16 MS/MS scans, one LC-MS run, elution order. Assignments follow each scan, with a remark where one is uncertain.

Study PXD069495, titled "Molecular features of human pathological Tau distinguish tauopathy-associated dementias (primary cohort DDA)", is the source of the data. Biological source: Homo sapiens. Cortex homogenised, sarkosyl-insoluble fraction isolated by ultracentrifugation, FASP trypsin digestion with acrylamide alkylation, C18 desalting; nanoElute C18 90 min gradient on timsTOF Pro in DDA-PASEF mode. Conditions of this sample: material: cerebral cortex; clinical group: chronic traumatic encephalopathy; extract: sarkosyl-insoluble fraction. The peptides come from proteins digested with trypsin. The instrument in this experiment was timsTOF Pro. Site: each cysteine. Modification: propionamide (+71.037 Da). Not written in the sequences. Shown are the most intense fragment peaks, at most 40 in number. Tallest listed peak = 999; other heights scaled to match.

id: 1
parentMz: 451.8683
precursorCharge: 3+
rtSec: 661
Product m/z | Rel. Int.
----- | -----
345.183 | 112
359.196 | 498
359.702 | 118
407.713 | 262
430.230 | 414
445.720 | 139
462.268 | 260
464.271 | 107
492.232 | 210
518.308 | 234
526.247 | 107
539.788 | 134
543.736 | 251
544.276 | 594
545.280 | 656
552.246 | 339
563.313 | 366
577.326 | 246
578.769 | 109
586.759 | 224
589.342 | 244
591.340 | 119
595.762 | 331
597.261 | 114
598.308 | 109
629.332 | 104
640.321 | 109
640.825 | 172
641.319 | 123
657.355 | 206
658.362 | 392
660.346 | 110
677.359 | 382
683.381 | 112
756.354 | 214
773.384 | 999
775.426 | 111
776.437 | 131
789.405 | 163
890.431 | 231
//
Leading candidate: YSCDHNTSLSR
Match probability: 0.99
Organism: Homo sapiens
Observed mass: 1352.583 Da
Ion assignments: 407.713 = y(7)^2, 462.268 = y(4), 543.736 = y(9)-NH3^2, 552.246 = y(9)^2, 563.313 = y(5), 586.759 = y(10)-H2O^2, 595.762 = y(10)^2, 677.359 = y(6)

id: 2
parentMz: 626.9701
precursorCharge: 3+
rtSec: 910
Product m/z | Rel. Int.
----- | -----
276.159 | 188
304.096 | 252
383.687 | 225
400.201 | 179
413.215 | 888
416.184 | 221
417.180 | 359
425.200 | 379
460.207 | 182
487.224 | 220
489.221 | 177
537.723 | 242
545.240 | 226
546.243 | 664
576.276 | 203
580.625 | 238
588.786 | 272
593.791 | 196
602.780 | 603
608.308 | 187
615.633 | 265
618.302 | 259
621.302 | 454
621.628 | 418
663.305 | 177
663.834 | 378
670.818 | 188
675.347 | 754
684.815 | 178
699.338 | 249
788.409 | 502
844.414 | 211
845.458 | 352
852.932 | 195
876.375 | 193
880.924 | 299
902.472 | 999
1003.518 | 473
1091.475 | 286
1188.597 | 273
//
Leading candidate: CEIHHGQTGGIYVHEK
Match probability: 0.99
Organism: Homo sapiens
Observed mass: 1877.888 Da
Ion assignments: 276.159 = y(2), 304.096 = b(2), 400.201 = YVH internal, 413.215 = y(3), 417.180 = b(3), 460.207 = HHGQ internal, 489.221 = b(8)^2, 537.723 = b(10)-NH3^2, 546.243 = b(10)^2, 602.780 = b(11)^2, 621.302 = precursor-NH3^3, 675.347 = y(5), 788.409 = y(14)^2, 844.414 = y(15)-NH3^2, 845.458 = y(7), 852.932 = y(15)^2, 876.375 = b(7), 902.472 = y(8), 1003.518 = y(9), 1091.475 = b(10), 1188.597 = y(11)

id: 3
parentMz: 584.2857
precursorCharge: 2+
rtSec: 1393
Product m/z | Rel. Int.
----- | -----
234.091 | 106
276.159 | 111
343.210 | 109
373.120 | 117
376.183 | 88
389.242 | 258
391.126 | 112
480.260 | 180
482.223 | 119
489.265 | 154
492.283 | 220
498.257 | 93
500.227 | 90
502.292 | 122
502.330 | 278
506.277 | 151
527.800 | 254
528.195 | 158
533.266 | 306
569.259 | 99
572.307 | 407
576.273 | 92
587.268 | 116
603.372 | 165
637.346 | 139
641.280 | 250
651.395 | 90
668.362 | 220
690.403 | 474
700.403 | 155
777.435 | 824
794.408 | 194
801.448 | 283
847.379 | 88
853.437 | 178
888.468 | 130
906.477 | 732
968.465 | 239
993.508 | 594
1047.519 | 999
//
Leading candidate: CSESSTLLEK
Match probability: 0.99
Organism: Homo sapiens
Observed mass: 1166.557 Da
Ion assignments: 234.091 = a(2), 276.159 = y(2), 373.120 = b(3)-H2O, 389.242 = y(3), 391.126 = b(3), 502.330 = y(4), 603.372 = y(5), 690.403 = y(6), 777.435 = y(7), 888.468 = y(8)-H2O, 906.477 = y(8), 993.508 = y(9)

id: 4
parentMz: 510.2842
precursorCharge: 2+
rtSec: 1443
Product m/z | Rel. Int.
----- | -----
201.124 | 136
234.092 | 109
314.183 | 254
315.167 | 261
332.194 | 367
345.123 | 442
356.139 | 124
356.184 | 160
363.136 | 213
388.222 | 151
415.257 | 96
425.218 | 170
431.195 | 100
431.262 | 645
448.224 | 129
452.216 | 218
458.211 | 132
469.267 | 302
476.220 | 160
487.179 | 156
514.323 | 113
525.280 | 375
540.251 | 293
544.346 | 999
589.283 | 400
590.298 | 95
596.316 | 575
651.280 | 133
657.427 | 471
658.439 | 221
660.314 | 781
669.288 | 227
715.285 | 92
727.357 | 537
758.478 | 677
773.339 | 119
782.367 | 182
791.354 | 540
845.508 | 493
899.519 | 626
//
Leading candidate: CSTILVQGK
Match probability: 0.99
Organism: Homo sapiens
Observed mass: 1018.554 Da
Ion assignments: 234.092 = a(2), 314.183 = y(3)-H2O, 315.167 = y(3)-NH3, 332.194 = y(3), 345.123 = b(3)-H2O, 363.136 = b(3), 415.257 = STIL internal, 431.262 = y(4), 448.224 = a(4), 458.211 = b(4)-H2O, 476.220 = b(4), 544.346 = y(5), 657.427 = y(6), 758.478 = y(7), 845.508 = y(8)

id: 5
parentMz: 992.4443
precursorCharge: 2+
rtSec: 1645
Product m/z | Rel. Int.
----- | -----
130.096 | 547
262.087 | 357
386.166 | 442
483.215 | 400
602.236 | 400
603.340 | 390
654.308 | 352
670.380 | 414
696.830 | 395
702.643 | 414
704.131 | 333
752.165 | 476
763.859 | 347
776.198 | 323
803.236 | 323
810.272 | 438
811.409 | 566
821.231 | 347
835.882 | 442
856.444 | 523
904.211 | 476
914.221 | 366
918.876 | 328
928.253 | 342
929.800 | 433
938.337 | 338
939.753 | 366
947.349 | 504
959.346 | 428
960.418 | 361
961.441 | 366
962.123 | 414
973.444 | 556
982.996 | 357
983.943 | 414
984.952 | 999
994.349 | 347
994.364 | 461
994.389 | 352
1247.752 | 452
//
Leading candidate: (-17.03)-QTTGSGSSQELDREQYSK
Match probability: 0.60
Close rivals: none of these (0.40)
Observed mass: 1982.874 Da
Ion assignments: 602.236 = b(7), 654.308 = y(5), 763.859 = y(13)^2, 835.882 = y(15)^2, 983.943 = precursor-NH3^2

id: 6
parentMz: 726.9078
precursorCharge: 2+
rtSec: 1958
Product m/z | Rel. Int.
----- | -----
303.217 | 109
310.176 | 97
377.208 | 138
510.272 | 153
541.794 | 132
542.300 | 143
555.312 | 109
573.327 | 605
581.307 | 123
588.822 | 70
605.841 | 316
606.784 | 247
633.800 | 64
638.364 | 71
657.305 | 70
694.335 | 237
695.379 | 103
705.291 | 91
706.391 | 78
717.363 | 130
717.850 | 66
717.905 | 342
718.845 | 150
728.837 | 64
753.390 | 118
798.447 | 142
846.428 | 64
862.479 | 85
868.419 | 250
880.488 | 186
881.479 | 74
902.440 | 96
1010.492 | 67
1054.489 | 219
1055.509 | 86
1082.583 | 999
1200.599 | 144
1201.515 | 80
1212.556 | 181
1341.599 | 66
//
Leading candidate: ELKPGGANIPVTEK
Match probability: 0.90
Organism: Homo sapiens
Observed mass: 1451.801 Da
Ion assignments: 377.208 = y(3), 541.794 = y(11)^2, 542.300 = y(11)^2 M+1, 555.312 = y(5)-H2O, 573.327 = y(5), 605.841 = y(12)^2, 717.905 = precursor-H2O^2, 862.479 = b(9)-H2O, 880.488 = b(9), 1082.583 = y(11)
Likely interfering peptide: IEGTWDTAYDKR, 2+, precursor 727.86. Ions: 581.307 = y(4), 753.390 = y(6), 868.419 = y(7), 1054.489 = y(8), 1212.556 = y(10), 1341.599 = y(11)

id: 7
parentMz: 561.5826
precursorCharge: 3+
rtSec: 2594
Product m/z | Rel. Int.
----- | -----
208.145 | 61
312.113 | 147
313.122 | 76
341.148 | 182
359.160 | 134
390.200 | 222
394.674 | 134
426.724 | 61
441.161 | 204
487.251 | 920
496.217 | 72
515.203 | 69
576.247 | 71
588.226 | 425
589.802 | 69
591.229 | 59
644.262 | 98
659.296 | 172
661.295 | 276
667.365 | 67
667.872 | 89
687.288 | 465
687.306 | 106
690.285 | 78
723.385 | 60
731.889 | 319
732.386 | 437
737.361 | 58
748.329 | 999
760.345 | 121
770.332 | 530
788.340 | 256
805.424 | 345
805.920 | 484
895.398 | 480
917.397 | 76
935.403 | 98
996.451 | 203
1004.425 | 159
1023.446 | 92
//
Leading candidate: CHEFVTFSCPGADK
Match probability: 0.99
Observed mass: 1681.726 Da
Ion assignments: 312.113 = b(2), 341.148 = PGAD internal, 390.200 = y(4), 394.674 = b(6)^2, 441.161 = b(3), 487.251 = y(5), 588.226 = b(4), 644.262 = y(6)-NH3, 659.296 = a(5), 661.295 = y(6), 687.288 = b(5), 748.329 = y(7), 760.345 = a(6), 770.332 = b(6)-H2O, 788.340 = b(6), 895.398 = y(8), 917.397 = b(7)-H2O, 935.403 = b(7), 996.451 = y(9), 1004.425 = b(8)-H2O

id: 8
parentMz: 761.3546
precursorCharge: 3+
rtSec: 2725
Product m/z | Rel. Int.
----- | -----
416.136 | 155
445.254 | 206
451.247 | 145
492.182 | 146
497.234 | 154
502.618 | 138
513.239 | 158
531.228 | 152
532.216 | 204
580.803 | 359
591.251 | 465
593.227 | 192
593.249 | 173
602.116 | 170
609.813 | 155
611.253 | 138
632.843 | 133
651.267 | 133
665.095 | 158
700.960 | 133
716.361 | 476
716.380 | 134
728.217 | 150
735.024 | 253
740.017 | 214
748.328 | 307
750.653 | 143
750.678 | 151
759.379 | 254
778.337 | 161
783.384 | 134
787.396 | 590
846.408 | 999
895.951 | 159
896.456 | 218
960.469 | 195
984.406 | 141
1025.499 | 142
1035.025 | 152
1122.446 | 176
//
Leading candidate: SM(+15.99)EQVCGGDKPYIAPSDLER
Match probability: 0.90
Organism: Homo sapiens
Observed mass: 2281.042 Da
Ion assignments: 492.182 = b(4), 531.228 = EQVC internal, 580.803 = y(10)^2, 591.251 = b(5), 716.361 = y(6), 740.017 = precursor-CH4SO^3, 748.328 = b(13)^2, 759.379 = y(14)^2, 787.396 = y(7), 846.408 = y(15)^2, 895.951 = y(16)^2, 896.456 = y(16)^2 M+1, 1122.446 = b(10)

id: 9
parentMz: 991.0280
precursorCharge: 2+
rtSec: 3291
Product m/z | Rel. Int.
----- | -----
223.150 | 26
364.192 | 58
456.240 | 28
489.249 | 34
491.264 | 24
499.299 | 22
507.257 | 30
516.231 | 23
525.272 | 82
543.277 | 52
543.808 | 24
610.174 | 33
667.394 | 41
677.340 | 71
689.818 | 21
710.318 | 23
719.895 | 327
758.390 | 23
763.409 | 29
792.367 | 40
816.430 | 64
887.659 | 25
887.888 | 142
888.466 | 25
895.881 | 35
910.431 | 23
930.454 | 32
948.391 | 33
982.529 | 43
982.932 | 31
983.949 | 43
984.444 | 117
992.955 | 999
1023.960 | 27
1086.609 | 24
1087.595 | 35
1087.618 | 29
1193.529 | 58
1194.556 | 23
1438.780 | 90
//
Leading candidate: TSGPLSPPTGPPGPAPAGPAVR
Match probability: 0.60
Close rivals: none of these (0.40)
Observed mass: 1980.041 Da
Ion assignments: 491.264 = PGPAPA internal, 499.299 = y(5), 507.257 = PTGPPG internal, 525.272 = b(6)-H2O, 543.277 = b(6), 543.808 = y(12)^2, 667.394 = y(7), 719.895 = y(16)^2, 763.409 = y(17)^2, 1086.609 = y(12), 1087.618 = y(12) M+1, 1438.780 = y(16)

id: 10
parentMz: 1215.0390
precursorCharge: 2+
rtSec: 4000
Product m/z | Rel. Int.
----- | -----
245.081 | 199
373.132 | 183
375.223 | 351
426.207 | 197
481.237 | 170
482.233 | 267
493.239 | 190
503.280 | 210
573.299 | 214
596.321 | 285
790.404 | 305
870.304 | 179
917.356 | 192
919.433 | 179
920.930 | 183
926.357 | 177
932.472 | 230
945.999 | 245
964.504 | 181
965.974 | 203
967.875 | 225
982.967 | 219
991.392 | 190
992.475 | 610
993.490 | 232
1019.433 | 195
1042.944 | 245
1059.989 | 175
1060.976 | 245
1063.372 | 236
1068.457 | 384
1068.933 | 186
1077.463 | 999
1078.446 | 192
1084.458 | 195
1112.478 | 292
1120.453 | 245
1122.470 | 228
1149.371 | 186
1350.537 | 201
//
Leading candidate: LAPYQSQGFSTEEDEDEQVSAV
Match probability: 0.90
Organism: Homo sapiens
Observed mass: 2428.063 Da
Ion assignments: 375.223 = y(4), 503.280 = y(5), 573.299 = b(5), 992.475 = b(9), 1120.453 = y(10), 1350.537 = y(12)

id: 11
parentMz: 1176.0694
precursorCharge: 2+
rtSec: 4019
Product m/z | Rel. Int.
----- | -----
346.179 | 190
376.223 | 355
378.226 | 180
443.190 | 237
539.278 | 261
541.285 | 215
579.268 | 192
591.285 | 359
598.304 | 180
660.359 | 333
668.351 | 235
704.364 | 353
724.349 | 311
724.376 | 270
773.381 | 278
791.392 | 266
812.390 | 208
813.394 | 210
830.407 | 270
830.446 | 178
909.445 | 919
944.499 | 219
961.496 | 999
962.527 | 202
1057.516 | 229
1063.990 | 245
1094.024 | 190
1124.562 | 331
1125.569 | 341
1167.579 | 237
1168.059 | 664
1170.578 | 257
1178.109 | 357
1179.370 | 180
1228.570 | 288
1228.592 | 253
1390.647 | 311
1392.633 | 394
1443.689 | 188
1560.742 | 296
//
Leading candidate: IIMTSSASGIYGNFGQANYSAAK
Match probability: 0.90
Organism: Homo sapiens
Observed mass: 2350.124 Da
Ion assignments: 346.179 = IMT internal, 376.223 = y(4), 539.278 = y(5), 704.364 = b(7), 724.349 = y(7), 773.381 = b(8)-H2O, 791.392 = b(8), 830.407 = b(9)-H2O, 909.445 = y(9), 961.496 = b(10), 1124.562 = b(11), 1125.569 = b(11) M+1, 1167.579 = precursor-NH3^2, 1390.647 = y(13), 1560.742 = y(15)

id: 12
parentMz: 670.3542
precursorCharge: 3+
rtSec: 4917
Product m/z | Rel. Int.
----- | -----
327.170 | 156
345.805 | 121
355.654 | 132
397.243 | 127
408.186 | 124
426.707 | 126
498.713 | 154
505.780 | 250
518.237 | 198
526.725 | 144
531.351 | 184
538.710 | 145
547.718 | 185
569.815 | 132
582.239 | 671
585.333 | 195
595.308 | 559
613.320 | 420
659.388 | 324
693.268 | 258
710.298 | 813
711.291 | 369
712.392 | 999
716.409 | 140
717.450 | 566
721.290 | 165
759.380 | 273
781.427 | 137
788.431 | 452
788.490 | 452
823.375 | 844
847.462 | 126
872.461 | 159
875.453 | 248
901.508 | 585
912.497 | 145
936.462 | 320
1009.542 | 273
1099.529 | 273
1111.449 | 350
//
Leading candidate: VVPVSLSEVYLLQCNM(+15.99)K
Match probability: 0.90
Organism: Homo sapiens
Observed mass: 2008.041 Da
Ion assignments: 355.654 = y(5)^2, 397.243 = PVSL internal, 408.186 = y(3), 518.237 = y(4)-CH4SO, 582.239 = y(4), 613.320 = PVSLSE internal, 693.268 = y(5)-NH3, 710.298 = y(5), 759.380 = y(6)-CH4SO, 823.375 = y(6), 872.461 = y(7)-CH4SO, 936.462 = y(7), 1099.529 = y(8)

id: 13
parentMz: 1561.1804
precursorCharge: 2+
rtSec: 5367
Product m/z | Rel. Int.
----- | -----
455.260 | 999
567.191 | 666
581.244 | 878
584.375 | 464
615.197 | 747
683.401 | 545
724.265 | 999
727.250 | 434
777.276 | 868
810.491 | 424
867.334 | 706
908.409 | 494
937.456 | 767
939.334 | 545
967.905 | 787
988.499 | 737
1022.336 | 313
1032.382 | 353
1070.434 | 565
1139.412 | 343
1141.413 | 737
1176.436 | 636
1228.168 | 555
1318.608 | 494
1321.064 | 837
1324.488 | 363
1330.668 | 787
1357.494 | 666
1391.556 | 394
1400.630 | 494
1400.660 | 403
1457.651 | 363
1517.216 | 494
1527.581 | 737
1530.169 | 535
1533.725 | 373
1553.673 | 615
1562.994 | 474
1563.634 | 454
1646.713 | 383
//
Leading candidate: SSM(+15.99)DEGTAGSEAM(+15.99)ATEEMSNLVNYIQPVK
Match probability: 0.45
Close rivals: SSM(+15.99)DEGTAGSEAMATEEM(+15.99)SNLVNYIQPVK (0.15); none of these (0.40)
Too few site-determining ions to place the modification firmly.
Observed mass: 3120.346 Da
Ion assignments for the leading candidate: 584.375 = y(5), 777.276 = b(8)-H2O, 939.334 = b(10), 1139.412 = b(12), 1357.494 = b(14), 1400.630 = y(26)^2

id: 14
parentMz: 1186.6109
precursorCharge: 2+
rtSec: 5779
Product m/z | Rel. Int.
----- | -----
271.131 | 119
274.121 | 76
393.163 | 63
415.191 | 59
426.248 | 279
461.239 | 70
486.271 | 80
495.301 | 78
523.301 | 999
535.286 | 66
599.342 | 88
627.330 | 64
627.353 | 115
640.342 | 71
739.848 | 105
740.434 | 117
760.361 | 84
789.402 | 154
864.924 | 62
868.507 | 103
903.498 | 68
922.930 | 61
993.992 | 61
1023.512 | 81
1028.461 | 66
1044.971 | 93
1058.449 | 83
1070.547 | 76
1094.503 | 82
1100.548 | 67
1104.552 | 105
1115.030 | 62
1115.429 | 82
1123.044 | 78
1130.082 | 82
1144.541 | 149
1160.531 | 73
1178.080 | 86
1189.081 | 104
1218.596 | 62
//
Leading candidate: LVDWIILQCAEDIEHPPPGR
Match probability: 0.90
Organism: Homo sapiens
Observed mass: 2371.207 Da
Ion assignments: 426.248 = y(4), 523.301 = y(5), 627.353 = b(5), 740.434 = b(6), 760.361 = y(13)^2, 789.402 = y(7), 864.924 = y(15)-NH3^2, 1130.082 = y(19)^2, 1178.080 = precursor-NH3^2

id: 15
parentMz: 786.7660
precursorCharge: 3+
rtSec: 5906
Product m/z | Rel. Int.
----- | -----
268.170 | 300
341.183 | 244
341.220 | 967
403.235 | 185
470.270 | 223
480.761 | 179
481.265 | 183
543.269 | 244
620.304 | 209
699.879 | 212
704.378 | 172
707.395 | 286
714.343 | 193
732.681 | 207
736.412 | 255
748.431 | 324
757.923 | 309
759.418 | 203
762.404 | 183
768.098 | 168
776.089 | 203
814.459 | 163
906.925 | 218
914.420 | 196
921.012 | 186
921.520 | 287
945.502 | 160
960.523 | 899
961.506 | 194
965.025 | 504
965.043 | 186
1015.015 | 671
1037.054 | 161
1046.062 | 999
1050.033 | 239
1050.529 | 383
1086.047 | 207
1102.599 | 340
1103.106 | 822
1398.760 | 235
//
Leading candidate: GPLYSNVLTPDKIPDFFIPPK
Match probability: 0.90
Organism: Homo sapiens
Observed mass: 2357.276 Da
Ion assignments: 268.170 = b(3), 341.183 = PDK internal, 341.220 = y(3), 480.761 = y(8)^2, 481.265 = y(8)^2 M+1, 620.304 = PDFFI internal, 699.879 = b(13)^2, 707.395 = y(12)^2, 714.343 = b(7)-NH3, 748.431 = y(6), 757.923 = y(13)^2, 814.459 = y(14)^2, 921.012 = y(16)^2, 921.520 = y(16)^2 M+1, 945.502 = b(9), 960.523 = y(8), 1037.054 = y(18)-H2O^2, 1046.062 = y(18)^2, 1102.599 = y(19)^2, 1103.106 = y(19)^2 M+1, 1398.760 = b(13)

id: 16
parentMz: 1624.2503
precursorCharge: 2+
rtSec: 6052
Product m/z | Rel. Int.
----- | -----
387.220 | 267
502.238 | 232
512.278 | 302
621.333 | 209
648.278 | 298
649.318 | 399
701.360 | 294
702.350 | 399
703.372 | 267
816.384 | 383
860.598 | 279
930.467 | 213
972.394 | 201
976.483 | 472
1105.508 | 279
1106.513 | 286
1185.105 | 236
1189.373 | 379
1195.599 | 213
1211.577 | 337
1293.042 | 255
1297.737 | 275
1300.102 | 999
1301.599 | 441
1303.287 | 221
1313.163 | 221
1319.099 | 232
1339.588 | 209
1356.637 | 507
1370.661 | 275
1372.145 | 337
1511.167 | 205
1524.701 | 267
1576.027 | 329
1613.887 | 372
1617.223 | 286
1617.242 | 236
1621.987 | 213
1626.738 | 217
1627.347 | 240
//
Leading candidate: SLGYDLPMVEEGEPDPEFEAILDTVDPNR
Match probability: 0.60
Close rivals: none of these (0.40)
Observed mass: 3246.486 Da
Ion assignments: 649.318 = b(6), 701.360 = y(6), 816.384 = y(7), 976.483 = b(9), 1105.508 = b(10), 1106.513 = b(10) M+1, 1300.102 = y(23)^2, 1356.637 = y(24)^2